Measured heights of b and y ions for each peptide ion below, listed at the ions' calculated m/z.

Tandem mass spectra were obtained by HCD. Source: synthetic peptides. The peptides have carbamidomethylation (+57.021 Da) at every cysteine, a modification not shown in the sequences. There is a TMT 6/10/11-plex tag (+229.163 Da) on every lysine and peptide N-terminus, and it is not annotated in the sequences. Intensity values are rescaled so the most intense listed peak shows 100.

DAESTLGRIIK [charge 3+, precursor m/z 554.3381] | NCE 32
245.184 : 4 = y2²⁺
345.197 : 37 = b1
376.276 : 88 = y1
379.776 : 5 = y4²⁺
408.287 : 8 = y5²⁺
416.234 : 9 = b2
464.829 : 9 = y6²⁺
489.360 : 100 = y2
515.353 : 6 = y7²⁺
530.285 : 100 = b8²⁺
545.277 : 57 = b3
558.869 : 96 = y8²⁺
586.827 : 15 = b9²⁺
602.444 : 89 = y3
623.390 : 11 = y9²⁺
632.309 : 19 = b4
643.369 : 31 = b10²⁺
658.909 : 91 = y10²⁺
733.357 : 66 = b5
846.441 : 22 = b6
903.462 : 14 = b7

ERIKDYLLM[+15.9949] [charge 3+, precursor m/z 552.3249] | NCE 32
166.053 : 43 = y1
258.161 : 4 = b2²⁺
279.137 : 16 = y2
493.332 : 8 = b4²⁺
550.845 : 100 = b5²⁺
555.285 : 9 = y4
632.377 : 19 = b6²⁺
688.919 : 63 = b7²⁺
745.461 : 57 = b8²⁺

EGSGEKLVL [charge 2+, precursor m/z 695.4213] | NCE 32
231.170 : 3 = y2
359.213 : 19 = b1
416.234 : 4 = b2
503.266 : 5 = b3
516.319 : 1 = y8²⁺
523.798 : 19 = b6²⁺
560.288 : 1 = b4
580.340 : 58 = b7²⁺
629.874 : 100 = b8²⁺
689.330 : 10 = b5
701.512 : 9 = y4
830.555 : 2 = y5
887.576 : 3 = y6
974.608 : 3 = y7
1031.630 : 11 = y8

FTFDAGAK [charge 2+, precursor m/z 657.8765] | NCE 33
376.276 : 28 = y1
377.239 : 48 = b1
447.313 : 11 = y2
478.286 : 27 = b2
504.334 : 29 = y3
575.371 : 100 = y4
625.355 : 14 = b3
690.398 : 26 = y5
740.382 : 92 = b4
811.419 : 13 = b5
837.467 : 22 = y6
868.440 : 11 = b6
938.514 : 40 = y7
939.477 : 16 = b7

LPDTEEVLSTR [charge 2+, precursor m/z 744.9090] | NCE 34
175.119 : 16 = y1
276.167 : 3 = y2
343.254 : 100 = b1
363.199 : 5 = y3
440.307 : 1 = b2
476.283 : 4 = y4
555.334 : 25 = b3
573.786 : 4 = y10²⁺
575.351 : 14 = y5
656.382 : 3 = b4
704.394 : 7 = y6
785.424 : 7 = b5
833.436 : 2 = y7
914.467 : 14 = b6
934.484 : 27 = y8
1013.535 : 8 = b7
1049.511 : 3 = y9
1126.619 : 3 = b8
1146.564 : 58 = y10
1213.651 : 1 = b9
1314.699 : 2 = b10

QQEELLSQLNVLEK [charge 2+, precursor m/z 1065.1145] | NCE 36
358.229 : 29 = b1
376.276 : 100 = y1
486.287 : 24 = b2
505.318 : 25 = y2
615.330 : 14 = b3
618.402 : 31 = y3
744.373 : 47 = b4
831.514 : 24 = y5
857.457 : 53 = b5
944.598 : 10 = y6
970.541 : 47 = b6
1057.573 : 24 = b7
1072.656 : 8 = y7
1159.688 : 39 = y8
1185.631 : 25 = b8
1272.772 : 10 = y9
1298.715 : 14 = b9
1385.857 : 10 = y10
1412.758 : 10 = b10

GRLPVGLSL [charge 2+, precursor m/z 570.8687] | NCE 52
132.102 : 100 = y1
219.134 : 96 = y2
287.192 : 35 = b1
327.218 : 30 = b4²⁺
376.753 : 13 = b5²⁺
405.263 : 35 = b6²⁺
443.293 : 61 = b2
556.377 : 9 = b3
585.361 : 9 = y6
653.430 : 9 = b4
752.498 : 9 = b5
809.519 : 17 = b6

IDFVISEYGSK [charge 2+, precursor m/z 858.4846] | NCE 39
343.254 : 43 = b1
376.276 : 38 = y1
458.281 : 100 = b2
463.308 : 15 = y2
520.329 : 35 = y3
605.350 : 63 = b3
683.393 : 39 = y4
704.418 : 69 = b4
812.435 : 16 = y5
817.502 : 30 = b5
899.467 : 51 = y6
1012.551 : 23 = y7
1033.577 : 18 = b7
1111.620 : 10 = y8
1196.640 : 12 = b8
1258.688 : 20 = y9
1373.715 : 19 = y10